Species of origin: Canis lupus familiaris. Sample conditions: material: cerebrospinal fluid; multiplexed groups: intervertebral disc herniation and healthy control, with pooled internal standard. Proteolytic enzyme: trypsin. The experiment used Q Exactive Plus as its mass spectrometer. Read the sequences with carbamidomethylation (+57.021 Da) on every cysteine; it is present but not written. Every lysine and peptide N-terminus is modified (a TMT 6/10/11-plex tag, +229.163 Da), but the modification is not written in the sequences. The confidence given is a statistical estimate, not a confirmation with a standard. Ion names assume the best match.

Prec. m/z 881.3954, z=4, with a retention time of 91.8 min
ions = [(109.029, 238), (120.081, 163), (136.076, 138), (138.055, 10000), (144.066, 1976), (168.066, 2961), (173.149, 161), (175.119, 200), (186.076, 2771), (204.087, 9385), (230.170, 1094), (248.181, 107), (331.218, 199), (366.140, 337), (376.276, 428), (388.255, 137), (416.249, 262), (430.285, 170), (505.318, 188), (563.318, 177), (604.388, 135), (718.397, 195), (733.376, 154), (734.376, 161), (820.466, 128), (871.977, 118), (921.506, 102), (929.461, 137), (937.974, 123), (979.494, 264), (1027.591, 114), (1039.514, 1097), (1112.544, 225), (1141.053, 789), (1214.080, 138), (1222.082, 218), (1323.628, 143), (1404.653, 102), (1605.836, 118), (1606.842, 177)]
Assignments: 138.055 HexNAc fragment oxonium, 204.087 HexNAc oxonium, 168.066 HexNAc-2H2O oxonium, 186.076 HexNAc-H2O oxonium, 144.066 HexNAc fragment oxonium, 1039.514 Y1++, 230.170 cleaved tag, 1141.053 Y2++, 366.140 HexHexNAc oxonium, 416.249 b1+, 1112.544 Y1+Fuc++, 1222.082 Y3++, 175.119 y1+, 563.318 b2+, 120.081 imm(F), 733.376 b4-H2O+, 1214.080 Y2+Fuc++, 388.255 a1+, 937.974 Y0++, 921.506 b6+
Putative IDs:
1. WFTSGLASN(+1647.61)SSWFR - 90%
Modified residues: an N-glycan of composition HexNAc5Hex3Fuc1 on N9
Formula: C149[13C]4H229N26[15N]O67
Theoretical neutral mass: 3521.5447 Da
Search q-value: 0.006
Order not shown by the fragments: T3-L6, A7-F13